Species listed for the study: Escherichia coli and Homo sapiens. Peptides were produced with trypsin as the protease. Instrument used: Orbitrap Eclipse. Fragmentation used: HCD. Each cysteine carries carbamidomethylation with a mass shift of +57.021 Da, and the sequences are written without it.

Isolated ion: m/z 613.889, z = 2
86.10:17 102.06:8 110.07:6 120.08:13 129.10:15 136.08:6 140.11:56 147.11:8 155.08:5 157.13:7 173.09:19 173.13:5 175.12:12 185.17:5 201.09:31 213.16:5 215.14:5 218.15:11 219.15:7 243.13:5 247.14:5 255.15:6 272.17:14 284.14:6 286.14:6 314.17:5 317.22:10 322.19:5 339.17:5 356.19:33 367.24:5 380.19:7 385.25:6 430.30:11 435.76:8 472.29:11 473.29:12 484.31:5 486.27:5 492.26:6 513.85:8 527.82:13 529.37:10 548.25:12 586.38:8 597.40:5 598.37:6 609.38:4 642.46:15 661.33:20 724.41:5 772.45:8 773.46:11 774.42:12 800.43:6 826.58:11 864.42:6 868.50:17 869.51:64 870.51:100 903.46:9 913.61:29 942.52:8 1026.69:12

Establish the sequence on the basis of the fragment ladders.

In neutral form, the 2+ precursor at m/z 613.889 has a mass of 1225.763 Da.

y ions read from the C-terminal end; the starting point is water plus a proton (19.018):
y1 147.11: +128.09 = K
y2 218.15: +71.04 = A
y3 317.22: +99.07 = V
y4 430.30: +113.08 = L/I
y5 529.37: +99.07 = V
y6 642.46: +113.09 = L/I
y 826.58: +184.12 = possibly A + L/I (order not shown)
y 913.61: +87.03 = S
y 1026.69: +113.08 = L/I
Intact peptide (MH+) less the final y ion: 200.08 = possibly A + E (order not shown)

b ions: N-terminus first, starting mass one proton (1.007):
b2 201.09: +200.08 = possibly A + E (order not shown)
b3 314.17: +113.08 = L/I

Combined: [200.08]LS[184.12]LVLVAK. These steps give only the mass of each gap. L is written for L/I.

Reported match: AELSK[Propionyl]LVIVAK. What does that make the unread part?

AE accounts for the 200.08 gap (calc. 200.080).
K[Propionyl] accounts for the 184.12 gap (calc. 184.121).
The peptide's calculated mass is 1225.765 Da.

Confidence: 0.90
Labelled peaks: {"201.09": "b2", "913.61": "y8", "173.09": "a2", "86.10": "Imm-L/I", "642.46": "y6", "129.10": "y1-H2O", "1026.69": "y9", "218.15": "y2", "430.30": "y4", "826.58": "y7", "317.22": "y3", "529.37": "y5", "147.11": "y1", "513.85": "y9++", "102.06": "Imm-E", "385.25": "internal LSK[Propionyl]", "367.24": "internal LSK[Propionyl]-H2O", "314.17": "b3", "484.31": "internal SK[Propionyl]LV"}